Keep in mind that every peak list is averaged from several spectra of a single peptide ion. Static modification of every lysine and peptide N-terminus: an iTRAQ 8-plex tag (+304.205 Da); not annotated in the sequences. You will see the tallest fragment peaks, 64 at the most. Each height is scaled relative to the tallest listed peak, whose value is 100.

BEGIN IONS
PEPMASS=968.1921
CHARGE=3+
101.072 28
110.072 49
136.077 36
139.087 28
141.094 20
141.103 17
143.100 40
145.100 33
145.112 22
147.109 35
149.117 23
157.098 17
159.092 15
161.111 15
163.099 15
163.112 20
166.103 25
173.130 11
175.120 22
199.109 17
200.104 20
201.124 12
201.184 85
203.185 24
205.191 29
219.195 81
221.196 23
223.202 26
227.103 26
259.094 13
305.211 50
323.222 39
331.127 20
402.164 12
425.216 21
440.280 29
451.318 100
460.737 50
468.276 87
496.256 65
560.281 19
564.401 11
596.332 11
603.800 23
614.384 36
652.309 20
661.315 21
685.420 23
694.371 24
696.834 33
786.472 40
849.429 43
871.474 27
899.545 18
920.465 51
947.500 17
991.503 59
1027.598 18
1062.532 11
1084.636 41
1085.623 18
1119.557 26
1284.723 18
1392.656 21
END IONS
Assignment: GEATADAAQSDALLSLGGAITAYK
Confidence in the match: 99%
Peak labels: 451.318 = y1+ | 991.503 = b8+ | 920.465 = b7+ | 305.211 = intact tag | 849.429 = b6+ | 1084.636 = y8+ | 786.472 = y4+ | 136.077 = immonium Y | 614.384 = y2+ | 101.072 = immonium Q | 1119.557 = b9+ | 685.420 = y3+ | 1392.656 = b12+ | 331.127 = internal-QSD | 1085.623 = y8+ isotope | 899.545 = y5+ | 1027.598 = y7+ | 402.164 = internal-AQSD

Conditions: Taxon: Escherichia coli. Fragment ions were generated by HCD.